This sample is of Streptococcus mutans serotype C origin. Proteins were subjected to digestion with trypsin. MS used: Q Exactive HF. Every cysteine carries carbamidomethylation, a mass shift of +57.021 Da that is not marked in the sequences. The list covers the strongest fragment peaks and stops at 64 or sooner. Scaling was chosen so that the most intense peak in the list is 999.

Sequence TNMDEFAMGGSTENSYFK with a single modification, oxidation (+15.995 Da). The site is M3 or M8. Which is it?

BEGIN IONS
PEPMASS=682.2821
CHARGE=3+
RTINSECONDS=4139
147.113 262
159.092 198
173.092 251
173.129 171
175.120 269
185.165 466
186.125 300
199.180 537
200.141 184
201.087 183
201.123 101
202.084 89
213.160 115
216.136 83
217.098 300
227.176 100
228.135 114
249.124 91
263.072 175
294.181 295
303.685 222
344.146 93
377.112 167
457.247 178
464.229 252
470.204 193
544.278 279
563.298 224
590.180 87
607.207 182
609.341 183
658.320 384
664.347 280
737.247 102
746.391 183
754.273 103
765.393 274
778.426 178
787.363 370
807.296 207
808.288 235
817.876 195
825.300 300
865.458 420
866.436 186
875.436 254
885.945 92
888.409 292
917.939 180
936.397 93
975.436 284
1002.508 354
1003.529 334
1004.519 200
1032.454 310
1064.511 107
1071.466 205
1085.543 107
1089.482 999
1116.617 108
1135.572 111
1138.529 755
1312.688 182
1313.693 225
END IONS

Compatible with b_5 at 607.207, b_6 at 754.273 and b_7 at 825.300: M3. Not compatible: M8. Modified at M3: TNM[Oxidation]DEFAMGGSTENSYFK.

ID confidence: 0.99
Labelled peaks: 147.113: y_1 | 294.181: y_2 | 457.247: y_3 | 544.278: y_4 | 658.320: y_5 | 787.363: y_6 | 888.409: y_7 | 975.436: y_8 | 1032.454: y_9 | 1089.482: y_10 | 607.207: b_5 | 754.273: b_6 | 825.300: b_7 | 1071.466: y_10-H2O | 590.180: b_5-NH3 | 737.247: b_6-NH3 | 807.296: b_7-H2O | 808.288: b_7-NH3 | 202.084: internal-GGS | 377.112: internal-NM[Oxidation]D
Likely co-fragmented peptide: EFGATVIDM[Oxidation]GGGQTTVASMR, 3+, precursor 681.98. Ions: 175.120: y_1 | 464.229: y_4 | 563.298: y_5 | 664.347: y_6 | 765.393: y_7 | 1064.511: y_11